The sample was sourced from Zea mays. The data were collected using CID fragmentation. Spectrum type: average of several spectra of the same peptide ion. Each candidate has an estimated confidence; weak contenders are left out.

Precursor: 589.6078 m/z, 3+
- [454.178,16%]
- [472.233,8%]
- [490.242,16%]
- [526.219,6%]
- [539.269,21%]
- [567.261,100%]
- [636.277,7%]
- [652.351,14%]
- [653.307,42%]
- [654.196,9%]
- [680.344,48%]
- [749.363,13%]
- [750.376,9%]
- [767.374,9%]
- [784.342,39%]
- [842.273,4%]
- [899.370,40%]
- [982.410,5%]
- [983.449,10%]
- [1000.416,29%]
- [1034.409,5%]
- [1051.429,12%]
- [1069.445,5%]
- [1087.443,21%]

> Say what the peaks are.
y(4)+ = 490.242 | y(5)+ = 653.307 | y(6)+ = 784.342 | y(7)+ = 899.370 | y(8)+ = 1000.416 | y(9)+ = 1087.443 | b(5)+ = 454.178 | b(6)+ = 567.261 | b(7)+ = 680.344 | b(8)+ = 767.374 | b(10)+ = 983.449 | y(4)-H2O+ = 472.233 | y(5)-NH3+ = 636.277 | y(8)-H2O+ = 982.410 | b(8)-H2O+ = 749.363 | a(6)+ = 539.269 | a(7)+ = 652.351 | b(8)-H2O+ iso1 = 750.376

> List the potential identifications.
AHGMGLISTDMYEDVK
Conf.: 0.99